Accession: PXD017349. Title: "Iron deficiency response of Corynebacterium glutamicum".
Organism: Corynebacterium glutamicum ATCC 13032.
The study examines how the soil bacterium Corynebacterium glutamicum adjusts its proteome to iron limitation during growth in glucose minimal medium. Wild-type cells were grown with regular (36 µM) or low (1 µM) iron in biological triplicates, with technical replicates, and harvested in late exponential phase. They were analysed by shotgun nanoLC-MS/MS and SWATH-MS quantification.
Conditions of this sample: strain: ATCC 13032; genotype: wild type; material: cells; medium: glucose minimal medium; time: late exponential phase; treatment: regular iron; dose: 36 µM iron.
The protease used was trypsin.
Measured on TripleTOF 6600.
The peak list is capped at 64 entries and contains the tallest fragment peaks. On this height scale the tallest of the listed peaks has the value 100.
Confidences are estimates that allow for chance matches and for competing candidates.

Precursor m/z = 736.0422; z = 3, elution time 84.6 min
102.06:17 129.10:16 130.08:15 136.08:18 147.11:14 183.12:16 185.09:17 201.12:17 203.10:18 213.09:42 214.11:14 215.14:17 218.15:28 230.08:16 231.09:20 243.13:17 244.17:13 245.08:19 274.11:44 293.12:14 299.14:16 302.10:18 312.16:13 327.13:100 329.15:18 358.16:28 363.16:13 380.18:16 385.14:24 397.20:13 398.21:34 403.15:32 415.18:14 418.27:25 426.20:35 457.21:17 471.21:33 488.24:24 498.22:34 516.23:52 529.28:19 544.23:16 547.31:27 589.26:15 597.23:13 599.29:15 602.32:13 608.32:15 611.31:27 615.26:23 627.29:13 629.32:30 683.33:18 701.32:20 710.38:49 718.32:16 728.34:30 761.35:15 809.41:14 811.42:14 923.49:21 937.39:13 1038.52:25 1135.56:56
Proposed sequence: TGDELLVTEIPDNVYESLAK (0.99)
Elemental formula: C97H156N22O36; Precursor mass error: -0.2 ppm; Share of listed intensity explained: 56%; Bond coverage: 12 of 19; Protein match: ferredoxin--NADP(+) reductase (Cgl2754, Q8NM28); Position in protein: 164-183; Taxon: Corynebacterium glutamicum; Measured neutral mass: 2205.105 Da
What each peak is:
- PDN internal, 327.13
- y10, 1135.56
- b5, 516.23
- y6, 710.38
- b3, 274.11
- PDNV internal, 426.20
- b5-H2O, 498.22
- b4, 403.15
- b6, 629.32
- y2, 218.15
- DEL internal, 358.16
- b6-H2O, 611.31
- y5, 547.31
- y9, 1038.52
- y4, 418.27
- b4-H2O, 385.14
- a5, 488.24
- y8, 923.49
- imm(Y), 136.08
- GDE internal, 302.10
- DNV internal, 329.15
- imm(E), 102.06
- y2-NH3, 201.12
- y1-H2O, 129.10
- PDNVY internal, 589.26
- y1, 147.11
- b8-H2O, 811.42
- GDEL internal, 415.18